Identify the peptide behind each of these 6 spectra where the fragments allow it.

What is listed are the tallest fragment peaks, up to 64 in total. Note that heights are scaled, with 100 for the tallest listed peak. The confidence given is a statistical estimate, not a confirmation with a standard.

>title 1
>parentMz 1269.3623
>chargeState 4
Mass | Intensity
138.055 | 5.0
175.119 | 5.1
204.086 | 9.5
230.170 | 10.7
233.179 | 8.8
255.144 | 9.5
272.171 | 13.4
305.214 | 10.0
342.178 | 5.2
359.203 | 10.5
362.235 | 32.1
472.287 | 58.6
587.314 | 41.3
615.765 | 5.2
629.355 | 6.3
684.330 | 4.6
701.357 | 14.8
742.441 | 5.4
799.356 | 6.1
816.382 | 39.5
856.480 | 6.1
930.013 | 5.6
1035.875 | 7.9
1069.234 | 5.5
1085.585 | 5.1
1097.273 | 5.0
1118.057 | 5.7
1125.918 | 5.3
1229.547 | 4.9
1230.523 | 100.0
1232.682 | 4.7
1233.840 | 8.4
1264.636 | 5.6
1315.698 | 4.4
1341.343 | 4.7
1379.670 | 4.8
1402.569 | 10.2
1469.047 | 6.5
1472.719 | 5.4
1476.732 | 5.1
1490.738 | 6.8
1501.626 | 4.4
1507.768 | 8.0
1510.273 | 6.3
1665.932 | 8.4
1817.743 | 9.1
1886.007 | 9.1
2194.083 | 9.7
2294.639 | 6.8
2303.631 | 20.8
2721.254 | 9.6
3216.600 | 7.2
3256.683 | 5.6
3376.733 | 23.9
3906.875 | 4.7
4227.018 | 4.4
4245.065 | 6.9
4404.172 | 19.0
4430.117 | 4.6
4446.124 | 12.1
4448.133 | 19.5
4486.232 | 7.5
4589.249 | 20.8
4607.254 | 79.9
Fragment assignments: none made
What it could be: none found

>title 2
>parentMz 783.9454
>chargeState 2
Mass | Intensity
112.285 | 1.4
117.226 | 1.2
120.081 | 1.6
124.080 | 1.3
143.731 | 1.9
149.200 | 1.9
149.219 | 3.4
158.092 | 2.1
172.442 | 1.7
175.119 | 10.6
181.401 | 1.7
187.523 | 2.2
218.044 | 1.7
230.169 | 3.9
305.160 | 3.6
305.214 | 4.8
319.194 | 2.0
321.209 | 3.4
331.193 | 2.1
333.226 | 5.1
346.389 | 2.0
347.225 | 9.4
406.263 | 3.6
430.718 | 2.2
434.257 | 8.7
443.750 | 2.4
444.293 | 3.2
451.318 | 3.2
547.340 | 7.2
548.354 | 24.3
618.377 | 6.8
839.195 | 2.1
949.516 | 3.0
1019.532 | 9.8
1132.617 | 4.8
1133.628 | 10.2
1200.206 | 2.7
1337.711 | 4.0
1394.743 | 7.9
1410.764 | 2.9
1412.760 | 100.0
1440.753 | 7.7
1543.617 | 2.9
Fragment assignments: none made
What it could be: not identified

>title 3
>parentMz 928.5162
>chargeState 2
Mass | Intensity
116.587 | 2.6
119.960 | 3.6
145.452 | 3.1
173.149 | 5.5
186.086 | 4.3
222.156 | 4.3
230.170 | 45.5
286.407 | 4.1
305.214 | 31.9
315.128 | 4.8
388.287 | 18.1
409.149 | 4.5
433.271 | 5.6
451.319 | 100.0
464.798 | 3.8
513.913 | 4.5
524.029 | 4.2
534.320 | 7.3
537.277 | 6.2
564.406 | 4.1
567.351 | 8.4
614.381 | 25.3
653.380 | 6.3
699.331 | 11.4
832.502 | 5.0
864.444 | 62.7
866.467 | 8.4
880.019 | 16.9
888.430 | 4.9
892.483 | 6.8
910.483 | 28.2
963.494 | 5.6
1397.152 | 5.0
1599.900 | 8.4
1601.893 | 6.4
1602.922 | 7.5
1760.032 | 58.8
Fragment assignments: none made
What it could be: unknown

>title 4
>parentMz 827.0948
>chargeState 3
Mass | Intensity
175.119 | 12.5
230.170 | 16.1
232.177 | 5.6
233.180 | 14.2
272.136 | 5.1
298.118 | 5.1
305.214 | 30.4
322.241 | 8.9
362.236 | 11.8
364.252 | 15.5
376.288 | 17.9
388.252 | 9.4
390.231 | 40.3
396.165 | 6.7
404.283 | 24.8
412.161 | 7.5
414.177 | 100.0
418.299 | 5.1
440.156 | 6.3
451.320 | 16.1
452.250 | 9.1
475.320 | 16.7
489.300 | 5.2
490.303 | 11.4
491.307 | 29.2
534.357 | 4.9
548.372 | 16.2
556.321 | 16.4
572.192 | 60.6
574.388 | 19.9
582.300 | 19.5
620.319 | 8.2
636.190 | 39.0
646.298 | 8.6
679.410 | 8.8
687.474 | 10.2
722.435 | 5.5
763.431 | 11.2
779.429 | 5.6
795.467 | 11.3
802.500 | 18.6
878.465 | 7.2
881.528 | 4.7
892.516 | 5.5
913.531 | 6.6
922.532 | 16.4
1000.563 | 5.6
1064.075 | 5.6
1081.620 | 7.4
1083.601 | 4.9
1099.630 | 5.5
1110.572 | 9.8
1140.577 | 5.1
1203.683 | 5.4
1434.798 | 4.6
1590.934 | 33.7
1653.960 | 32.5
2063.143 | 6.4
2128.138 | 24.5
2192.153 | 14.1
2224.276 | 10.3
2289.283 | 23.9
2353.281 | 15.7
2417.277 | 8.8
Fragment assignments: none made
What it could be: no confident match

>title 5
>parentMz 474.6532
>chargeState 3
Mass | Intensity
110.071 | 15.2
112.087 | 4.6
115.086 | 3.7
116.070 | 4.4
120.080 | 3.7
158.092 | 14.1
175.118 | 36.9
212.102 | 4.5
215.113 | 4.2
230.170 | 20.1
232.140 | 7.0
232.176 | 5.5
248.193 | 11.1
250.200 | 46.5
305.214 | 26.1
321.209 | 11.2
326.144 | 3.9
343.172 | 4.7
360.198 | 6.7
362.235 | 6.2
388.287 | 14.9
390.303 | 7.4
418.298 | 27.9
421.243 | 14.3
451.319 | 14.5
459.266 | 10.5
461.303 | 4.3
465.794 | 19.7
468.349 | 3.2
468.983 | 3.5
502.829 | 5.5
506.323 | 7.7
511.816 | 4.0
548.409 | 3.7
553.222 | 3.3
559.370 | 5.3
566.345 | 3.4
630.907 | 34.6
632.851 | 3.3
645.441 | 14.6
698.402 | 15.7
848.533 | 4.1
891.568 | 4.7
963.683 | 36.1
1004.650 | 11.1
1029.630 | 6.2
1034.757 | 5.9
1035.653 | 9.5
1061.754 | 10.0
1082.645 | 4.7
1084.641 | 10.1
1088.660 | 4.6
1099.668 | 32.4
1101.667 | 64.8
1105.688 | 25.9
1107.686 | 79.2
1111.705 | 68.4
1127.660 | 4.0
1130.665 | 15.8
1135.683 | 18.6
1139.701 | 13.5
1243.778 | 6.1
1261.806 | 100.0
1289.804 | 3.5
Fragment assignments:
112.087 → immonium R-NH3
158.092 → y1-NH3
175.118 → y1
215.113 → y2-NH3
232.140 → y2
305.214 → intact tag
343.172 → y3-NH3
360.198 → y3
390.303 → a1
418.298 → b1
459.266 → y4
502.829 → y6²⁺
891.568 → y5
963.683 → b3
1004.650 → y6
What it could be:
- (tmtpro)-ILK(tmtpro)VQGR 95%
Error: +0.2 ppm
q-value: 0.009
Protein: AFG1-like ATPase (Afg1l, Q3V384)
Location: 326-332

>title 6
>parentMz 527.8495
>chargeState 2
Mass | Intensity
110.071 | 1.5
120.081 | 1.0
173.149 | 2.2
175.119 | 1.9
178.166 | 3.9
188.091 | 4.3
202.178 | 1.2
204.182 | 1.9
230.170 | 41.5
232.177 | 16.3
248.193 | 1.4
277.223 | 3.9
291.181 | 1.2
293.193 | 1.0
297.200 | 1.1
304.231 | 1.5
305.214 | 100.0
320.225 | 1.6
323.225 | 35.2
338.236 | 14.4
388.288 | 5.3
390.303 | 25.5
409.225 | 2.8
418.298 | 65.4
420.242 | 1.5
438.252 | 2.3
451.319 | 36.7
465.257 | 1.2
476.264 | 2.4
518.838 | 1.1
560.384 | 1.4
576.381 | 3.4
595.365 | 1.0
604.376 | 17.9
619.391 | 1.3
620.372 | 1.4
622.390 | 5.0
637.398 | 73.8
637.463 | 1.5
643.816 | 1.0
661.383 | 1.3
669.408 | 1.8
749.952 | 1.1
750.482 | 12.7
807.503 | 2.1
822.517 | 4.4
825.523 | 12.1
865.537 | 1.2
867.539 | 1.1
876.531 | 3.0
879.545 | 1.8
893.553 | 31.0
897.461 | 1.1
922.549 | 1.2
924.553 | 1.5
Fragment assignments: none made
What it could be: no confident match

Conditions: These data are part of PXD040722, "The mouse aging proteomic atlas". Sample species: Mus musculus. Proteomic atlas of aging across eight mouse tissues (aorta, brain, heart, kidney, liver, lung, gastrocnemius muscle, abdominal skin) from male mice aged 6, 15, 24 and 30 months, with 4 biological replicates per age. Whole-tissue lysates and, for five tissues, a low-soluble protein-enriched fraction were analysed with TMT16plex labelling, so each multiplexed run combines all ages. Cleaved with trypsin. The measurements were made on Orbitrap Fusion Lumos.